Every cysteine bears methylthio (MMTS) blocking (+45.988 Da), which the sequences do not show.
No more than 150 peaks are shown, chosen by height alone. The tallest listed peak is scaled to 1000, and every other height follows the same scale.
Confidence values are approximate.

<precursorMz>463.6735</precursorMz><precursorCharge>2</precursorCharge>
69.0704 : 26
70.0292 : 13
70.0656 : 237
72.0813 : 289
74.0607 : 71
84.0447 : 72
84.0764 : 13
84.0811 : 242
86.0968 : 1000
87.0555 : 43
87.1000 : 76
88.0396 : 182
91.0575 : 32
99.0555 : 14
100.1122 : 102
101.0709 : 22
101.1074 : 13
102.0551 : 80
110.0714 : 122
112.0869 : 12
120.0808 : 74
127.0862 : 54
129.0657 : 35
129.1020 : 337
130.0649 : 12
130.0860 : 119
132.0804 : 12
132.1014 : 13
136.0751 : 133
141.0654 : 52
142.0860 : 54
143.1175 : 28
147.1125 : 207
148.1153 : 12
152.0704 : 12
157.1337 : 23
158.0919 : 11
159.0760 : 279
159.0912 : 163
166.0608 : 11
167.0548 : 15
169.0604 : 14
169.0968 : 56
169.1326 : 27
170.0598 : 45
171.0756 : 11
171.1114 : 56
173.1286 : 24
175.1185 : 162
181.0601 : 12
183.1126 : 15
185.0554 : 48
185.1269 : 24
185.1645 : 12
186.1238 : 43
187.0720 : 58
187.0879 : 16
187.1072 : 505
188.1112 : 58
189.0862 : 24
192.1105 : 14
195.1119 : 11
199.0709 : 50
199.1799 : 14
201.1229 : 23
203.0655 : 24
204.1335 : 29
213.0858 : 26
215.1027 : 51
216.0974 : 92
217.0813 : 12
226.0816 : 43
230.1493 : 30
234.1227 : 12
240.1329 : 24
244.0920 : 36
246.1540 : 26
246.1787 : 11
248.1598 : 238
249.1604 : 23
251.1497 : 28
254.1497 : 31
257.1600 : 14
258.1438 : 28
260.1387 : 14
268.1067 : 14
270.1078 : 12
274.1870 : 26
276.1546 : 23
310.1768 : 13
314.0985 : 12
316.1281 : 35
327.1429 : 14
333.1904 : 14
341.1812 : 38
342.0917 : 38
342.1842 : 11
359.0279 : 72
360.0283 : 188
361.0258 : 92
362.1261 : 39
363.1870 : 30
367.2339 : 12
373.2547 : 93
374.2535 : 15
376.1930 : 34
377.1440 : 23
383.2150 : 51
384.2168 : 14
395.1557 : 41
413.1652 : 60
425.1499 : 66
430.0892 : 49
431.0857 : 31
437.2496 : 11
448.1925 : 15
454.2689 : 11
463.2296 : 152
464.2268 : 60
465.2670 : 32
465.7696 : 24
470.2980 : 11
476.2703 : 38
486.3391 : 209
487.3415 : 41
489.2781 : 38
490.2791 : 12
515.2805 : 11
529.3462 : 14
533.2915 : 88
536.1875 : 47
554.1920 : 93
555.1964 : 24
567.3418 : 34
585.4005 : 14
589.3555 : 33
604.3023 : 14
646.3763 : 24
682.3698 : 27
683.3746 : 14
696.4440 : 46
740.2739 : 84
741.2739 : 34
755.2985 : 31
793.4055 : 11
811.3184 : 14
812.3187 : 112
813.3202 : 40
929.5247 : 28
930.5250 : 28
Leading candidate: DAWECEK [high]
Molecular formula: C38H55N9O14S2
Calculated mass: 925.3310 Da
Precursor error: +1.6 ppm
Share of listed intensity explained: 25%
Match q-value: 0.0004
Species: Saccharomyces cerevisiae
Identified fragments:
147.1125 y(1)
276.1546 y(2)
425.1499 y(3)
554.1920 y(4)
740.2739 y(5)
811.3184 y(6)
187.0720 b(2)
129.1020 y(1)-H2O
130.0860 y(1)-NH3
258.1438 y(2)-H2O
536.1875 y(4)-H2O
362.1261 y(5)-NH3^2
169.0604 b(2)-H2O
88.0396 a(1)
159.0760 a(2)
84.0447 E-H2O immonium
84.0811 K-NH3 immonium
101.1074 K immonium
102.0551 E immonium
159.0912 W immonium
148.1153 y(1) 13C
555.1964 y(4) 13C
741.2739 y(5) 13C

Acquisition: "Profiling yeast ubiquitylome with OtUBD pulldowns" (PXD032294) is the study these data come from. Species of origin: Saccharomyces cerevisiae. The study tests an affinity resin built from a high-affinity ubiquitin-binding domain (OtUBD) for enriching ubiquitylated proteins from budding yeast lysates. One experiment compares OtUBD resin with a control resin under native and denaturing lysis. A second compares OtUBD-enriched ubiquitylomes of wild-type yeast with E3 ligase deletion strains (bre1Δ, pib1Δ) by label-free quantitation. Experimental condition: material: whole cell lysate, affinity pulldown eluate; medium: YPD; time: mid-exponential phase. Protease used: trypsin. The spectra were recorded on Q Exactive.